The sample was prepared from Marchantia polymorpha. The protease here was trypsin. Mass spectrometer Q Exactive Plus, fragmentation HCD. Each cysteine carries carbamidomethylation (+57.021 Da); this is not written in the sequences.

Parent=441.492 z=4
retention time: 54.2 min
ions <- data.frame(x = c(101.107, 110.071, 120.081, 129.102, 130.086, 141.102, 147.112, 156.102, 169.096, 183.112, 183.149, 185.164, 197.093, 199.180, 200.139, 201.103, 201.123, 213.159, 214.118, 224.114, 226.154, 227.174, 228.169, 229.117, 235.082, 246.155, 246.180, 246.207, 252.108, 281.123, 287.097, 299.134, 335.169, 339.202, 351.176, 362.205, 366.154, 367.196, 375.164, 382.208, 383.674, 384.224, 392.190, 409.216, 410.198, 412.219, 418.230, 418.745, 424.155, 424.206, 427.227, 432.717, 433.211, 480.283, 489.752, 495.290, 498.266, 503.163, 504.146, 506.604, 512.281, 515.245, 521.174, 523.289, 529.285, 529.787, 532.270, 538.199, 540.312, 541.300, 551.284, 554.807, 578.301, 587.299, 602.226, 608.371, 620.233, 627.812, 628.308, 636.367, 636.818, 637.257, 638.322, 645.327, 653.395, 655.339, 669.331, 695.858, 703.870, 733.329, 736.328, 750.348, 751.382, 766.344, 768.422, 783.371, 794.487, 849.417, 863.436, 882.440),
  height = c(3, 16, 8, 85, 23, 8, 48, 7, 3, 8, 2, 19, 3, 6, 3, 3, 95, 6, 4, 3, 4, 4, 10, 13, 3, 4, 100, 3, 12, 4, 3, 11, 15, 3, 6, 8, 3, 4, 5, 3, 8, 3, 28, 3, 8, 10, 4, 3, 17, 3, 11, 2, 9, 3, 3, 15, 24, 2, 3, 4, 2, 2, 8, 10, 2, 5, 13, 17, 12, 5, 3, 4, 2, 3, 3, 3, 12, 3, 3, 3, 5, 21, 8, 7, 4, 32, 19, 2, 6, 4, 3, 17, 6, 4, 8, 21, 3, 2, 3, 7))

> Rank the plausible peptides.
DIKPSNLLVNHNGDVK - almost certain

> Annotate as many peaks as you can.
- immonium K, 101.107
- immonium H, 110.071
- y1-H2O, 129.102
- y1-NH3, 130.086
- y1, 147.112
- int(LV-CO), 185.164
- int(LL-CO), 199.180
- y4-NH3²⁺, 201.103
- a2, 201.123
- int(LV), 213.159
- int(VN), 214.118
- int(NH-CO), 224.114
- int(KP), 226.154
- int(LL), 227.174
- y2-H2O, 228.169
- b2, 229.117
- y2, 246.180
- int(NH), 252.108
- int(PSN-H2O), 281.123
- int(NGD), 287.097
- int(PSN), 299.134
- y6²⁺, 335.169
- b3-H2O, 339.202
- int(VNH), 351.176
- int(NHN), 366.154
- y7-NH3²⁺, 383.674
- y7²⁺, 392.190
- int(PSNL), 412.219
- y4, 418.230
- int(HNGD), 424.155
- int(KPSN), 427.227
- y8-H2O²⁺, 432.717
- y8-NH3²⁺, 433.211
- y9-NH3²⁺, 489.752
- y9²⁺, 498.266
- y14³⁺, 512.281
- y5-NH3, 515.245
- b5-H2O, 523.289
- y5, 532.270
- b5, 541.300
- y10²⁺, 554.807
- b6, 655.339
- y6, 669.331
- y13²⁺, 703.870
- y7-NH3, 766.344
- b7, 768.422
- y7, 783.371
- y8, 882.440